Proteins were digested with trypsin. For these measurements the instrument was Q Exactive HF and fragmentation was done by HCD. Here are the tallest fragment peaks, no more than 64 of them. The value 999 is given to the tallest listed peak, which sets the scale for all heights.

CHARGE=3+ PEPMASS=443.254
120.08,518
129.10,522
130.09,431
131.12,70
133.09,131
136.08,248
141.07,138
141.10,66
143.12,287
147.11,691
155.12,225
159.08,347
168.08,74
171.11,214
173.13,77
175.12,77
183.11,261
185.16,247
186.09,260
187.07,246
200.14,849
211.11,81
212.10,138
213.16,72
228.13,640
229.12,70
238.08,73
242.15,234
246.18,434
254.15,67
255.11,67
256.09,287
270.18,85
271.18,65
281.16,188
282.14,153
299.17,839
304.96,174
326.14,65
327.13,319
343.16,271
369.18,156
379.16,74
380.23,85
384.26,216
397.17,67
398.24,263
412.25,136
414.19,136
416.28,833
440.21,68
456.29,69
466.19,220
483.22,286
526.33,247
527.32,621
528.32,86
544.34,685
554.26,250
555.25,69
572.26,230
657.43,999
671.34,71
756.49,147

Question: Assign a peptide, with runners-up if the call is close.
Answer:
  NLDASAVIQGLVK	99%

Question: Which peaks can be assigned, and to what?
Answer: y1 at 147.11; y2 at 246.18; y4 at 416.28; y5 at 544.34; y6 at 657.43; y7 at 756.49; b2 at 228.13; b3 at 343.16; b4 at 414.19; b6 at 572.26; b7 at 671.34; y1-H2O at 129.10; y1-NH3 at 130.09; y5-NH3 at 527.32; b2-NH3 at 211.11; b3-NH3 at 326.14; b4-NH3 at 397.17; b5-H2O at 483.22; b6-H2O at 554.26; a2 at 200.14; internal AS-H2O at 141.07; internal AV-CO at 143.12; internal AS at 159.08; internal AV at 171.11; internal VI-CO at 185.16; internal QG at 186.09; internal DA at 187.07; internal VI at 213.16; internal LD at 229.12; internal IQ at 242.15; internal GLV at 270.18; internal IQG at 299.17; internal VIQG at 398.24; internal AVIQ at 412.25

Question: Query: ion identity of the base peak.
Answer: Ion: y6. m/z: 657.43. Corresponds to the last 6 residues (IQGLVK), charge 1+.